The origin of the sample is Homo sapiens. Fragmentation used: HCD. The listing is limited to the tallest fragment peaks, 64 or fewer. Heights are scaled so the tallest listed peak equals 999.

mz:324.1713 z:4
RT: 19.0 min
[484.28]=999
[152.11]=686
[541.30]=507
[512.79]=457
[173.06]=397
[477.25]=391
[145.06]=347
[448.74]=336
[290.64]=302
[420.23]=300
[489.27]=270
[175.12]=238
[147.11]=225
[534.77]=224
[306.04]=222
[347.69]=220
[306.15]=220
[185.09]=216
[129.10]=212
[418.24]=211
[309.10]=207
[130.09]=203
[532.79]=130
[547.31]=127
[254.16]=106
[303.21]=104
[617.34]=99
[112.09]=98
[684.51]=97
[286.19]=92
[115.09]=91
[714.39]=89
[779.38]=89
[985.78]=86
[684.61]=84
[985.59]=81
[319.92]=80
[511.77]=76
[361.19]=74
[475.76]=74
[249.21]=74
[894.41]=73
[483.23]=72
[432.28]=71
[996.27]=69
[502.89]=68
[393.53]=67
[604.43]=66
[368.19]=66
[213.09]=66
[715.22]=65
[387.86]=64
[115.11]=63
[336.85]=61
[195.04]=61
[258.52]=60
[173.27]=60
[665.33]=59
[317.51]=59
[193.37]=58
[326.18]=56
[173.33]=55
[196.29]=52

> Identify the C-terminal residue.
That is lysine (K).

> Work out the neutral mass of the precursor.
1292.656 Da [(m/z − 1.00728) × 4].

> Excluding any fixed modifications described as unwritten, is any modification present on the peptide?
No.

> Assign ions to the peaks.
147.11 y1 +K, 303.21 y2 +R, 152.11 y2++, 418.24 y3 +D, 489.27 y4 +A, 617.34 y5 +Q, 714.39 y6 +P, 484.28 y8++ +PR, 512.79 y9++ +G, 541.30 y10++ +G, 213.09 b2 +PD, 290.64 b6++, 129.10 y1-H2O, 130.09 y1-NH3, 286.19 y2-NH3, 475.76 y8-NH3++, 532.79 y10-NH3++, 185.09 a2, 319.92 precursor-NH3++++, 145.06 int(DG-CO), 173.06 int(DG), 254.16 int(PR), 665.33 int(PRPQAD), 112.09 imm(R-NH3)

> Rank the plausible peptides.
PDGGPRPQADRK - 0.99

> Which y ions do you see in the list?
y1, y2, y3, y4, y5, y6, y8, y9 and y10.